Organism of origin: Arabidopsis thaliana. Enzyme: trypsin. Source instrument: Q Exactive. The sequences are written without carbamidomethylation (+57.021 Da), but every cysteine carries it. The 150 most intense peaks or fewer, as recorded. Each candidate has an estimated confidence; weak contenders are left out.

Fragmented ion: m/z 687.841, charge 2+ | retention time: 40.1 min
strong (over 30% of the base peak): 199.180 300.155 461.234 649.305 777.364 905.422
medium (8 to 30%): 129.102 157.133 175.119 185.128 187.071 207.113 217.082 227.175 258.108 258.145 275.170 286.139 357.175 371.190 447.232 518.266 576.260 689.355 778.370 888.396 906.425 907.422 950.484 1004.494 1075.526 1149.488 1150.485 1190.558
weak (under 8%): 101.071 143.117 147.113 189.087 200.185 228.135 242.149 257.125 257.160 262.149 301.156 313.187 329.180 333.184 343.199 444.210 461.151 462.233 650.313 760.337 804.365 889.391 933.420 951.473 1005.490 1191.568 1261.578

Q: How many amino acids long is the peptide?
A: Length: 13 residues.

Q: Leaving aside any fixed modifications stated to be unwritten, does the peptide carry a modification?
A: Negative.

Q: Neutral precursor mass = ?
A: That works out to 1373.667 Da: (m/z − 1.00728) × 2.

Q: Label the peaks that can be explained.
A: 175.119 -> y1 +R, 262.149 -> y2 +S, 333.184 -> y3 +A, 447.232 -> y4 +N, 518.266 -> y5 +A, 649.305 -> y6 +M, 777.364 -> y7 +Q, 905.422 -> y8 +Q, 1004.494 -> y9 +V, 1075.526 -> y10 +A, 1190.558 -> y11 +D, 1261.578 -> y12 +A, 185.128 -> b2 +IA, 300.155 -> b3 +D, 371.190 -> b4 +A, 760.337 -> y7-NH3, 888.396 -> y8-NH3, 444.210 -> y8-H2O++, 157.133 -> a2, 343.199 -> a4, 187.071 -> internal AD, 228.135 -> internal VQ, 257.125 -> internal QQ, 258.108 -> internal ADA, 286.139 -> internal DAV, 357.175 -> internal ADAV, 101.071 -> Imm-Q, 301.156 -> b3 isotope, 650.313 -> y6 isotope, 778.370 -> y7 isotope, 906.425 -> y8 isotope, 907.422 -> y8 2nd isotope, 1005.490 -> y9 isotope, 1191.568 -> y11 isotope

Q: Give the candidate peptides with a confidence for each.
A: IADAVQQMANASR
Reliability: 99%
Also possible: n/a